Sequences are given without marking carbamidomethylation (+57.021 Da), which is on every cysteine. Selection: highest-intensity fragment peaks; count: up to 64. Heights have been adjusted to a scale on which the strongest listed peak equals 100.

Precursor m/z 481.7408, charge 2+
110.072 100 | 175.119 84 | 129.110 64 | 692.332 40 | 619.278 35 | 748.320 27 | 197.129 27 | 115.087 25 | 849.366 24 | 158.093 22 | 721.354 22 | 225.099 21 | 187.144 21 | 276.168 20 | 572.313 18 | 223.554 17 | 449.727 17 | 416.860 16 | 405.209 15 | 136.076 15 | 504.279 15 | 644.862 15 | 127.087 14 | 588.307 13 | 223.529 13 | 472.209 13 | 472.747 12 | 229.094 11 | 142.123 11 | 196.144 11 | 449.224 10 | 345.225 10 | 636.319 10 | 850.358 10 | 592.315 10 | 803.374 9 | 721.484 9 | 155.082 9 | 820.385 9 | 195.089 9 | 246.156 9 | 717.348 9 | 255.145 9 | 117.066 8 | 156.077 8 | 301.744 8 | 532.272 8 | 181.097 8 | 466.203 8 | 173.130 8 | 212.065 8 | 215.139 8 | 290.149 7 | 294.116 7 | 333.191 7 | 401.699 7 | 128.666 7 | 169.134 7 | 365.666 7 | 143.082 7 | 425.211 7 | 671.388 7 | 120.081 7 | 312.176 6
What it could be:
1) AAQGMVETR (0.99)
Calculated monoisotopic mass: 961.4651 Da
Error: +2.0 ppm
Intensity explained: 25%
Cleavages seen: 6 of 8
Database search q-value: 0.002
Protein's organism: Homo sapiens
Marked peaks: {"115.087": "a2", "143.082": "b2", "158.093": "y1-NH3", "175.119": "y1", "276.168": "y2", "401.699": "y7-H2O^2", "405.209": "y3", "504.279": "y4", "692.332": "y6", "803.374": "y7-NH3", "820.385": "y7"}

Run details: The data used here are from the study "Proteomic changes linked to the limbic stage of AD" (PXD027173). This one is from Homo sapiens. The sample: material: brain tissue, entorhinal cortex; clinical group: Alzheimer's disease (Braak stage III-IV); extract: NAS-d3 chemical acetylation, unenriched peptides (global proteome and acetylome). Cleaved with trypsin. These are HCD spectra acquired on Q Exactive HF.